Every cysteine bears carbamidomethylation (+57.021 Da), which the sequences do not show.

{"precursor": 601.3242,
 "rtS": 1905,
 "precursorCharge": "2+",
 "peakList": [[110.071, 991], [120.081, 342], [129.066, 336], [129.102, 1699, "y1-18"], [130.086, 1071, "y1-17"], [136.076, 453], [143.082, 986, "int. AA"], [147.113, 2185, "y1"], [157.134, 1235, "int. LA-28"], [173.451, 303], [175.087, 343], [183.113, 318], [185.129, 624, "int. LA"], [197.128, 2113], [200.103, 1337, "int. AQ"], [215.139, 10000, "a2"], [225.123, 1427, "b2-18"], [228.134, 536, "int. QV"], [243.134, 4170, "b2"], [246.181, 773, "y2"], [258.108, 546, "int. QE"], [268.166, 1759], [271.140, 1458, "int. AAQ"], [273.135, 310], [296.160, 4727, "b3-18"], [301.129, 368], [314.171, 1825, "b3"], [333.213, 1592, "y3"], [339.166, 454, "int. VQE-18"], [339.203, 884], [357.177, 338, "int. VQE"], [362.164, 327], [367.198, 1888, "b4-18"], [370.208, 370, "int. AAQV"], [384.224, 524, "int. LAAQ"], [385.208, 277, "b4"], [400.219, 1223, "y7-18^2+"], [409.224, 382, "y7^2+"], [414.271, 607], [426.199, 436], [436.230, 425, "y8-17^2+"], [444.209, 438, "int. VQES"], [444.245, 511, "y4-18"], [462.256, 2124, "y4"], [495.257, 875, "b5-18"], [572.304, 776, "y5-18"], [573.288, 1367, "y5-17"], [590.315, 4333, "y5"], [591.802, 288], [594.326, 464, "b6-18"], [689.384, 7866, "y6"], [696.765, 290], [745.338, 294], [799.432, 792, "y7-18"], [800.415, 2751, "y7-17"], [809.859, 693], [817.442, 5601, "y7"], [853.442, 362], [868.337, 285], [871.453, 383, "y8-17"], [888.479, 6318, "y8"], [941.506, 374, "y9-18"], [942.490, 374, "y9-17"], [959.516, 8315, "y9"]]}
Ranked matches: {"ELAAQVQESVK": "99%"}
PTMs: none
Calculated monoisotopic mass: 1200.6350 Da
Error: -1.0 ppm
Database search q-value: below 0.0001
Source protein: DEAD-box ATP-dependent RNA helicase RhpA (rhlE3, A0AA86AQA9)
Residues: 85-95
Organism: Sulfurospirillum multivorans
Order taken from the database: E1-L2

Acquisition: The study's record names Sulfurospirillum multivorans and Sulfurospirillum cavolei NBRC 109482. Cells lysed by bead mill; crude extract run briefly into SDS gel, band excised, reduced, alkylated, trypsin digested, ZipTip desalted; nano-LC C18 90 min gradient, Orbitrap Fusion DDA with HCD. Sample conditions: material: cells; extract: crude extract, short SDS gel cleanup. Protease used: trypsin. Run on Orbitrap Fusion, fragmented with HCD.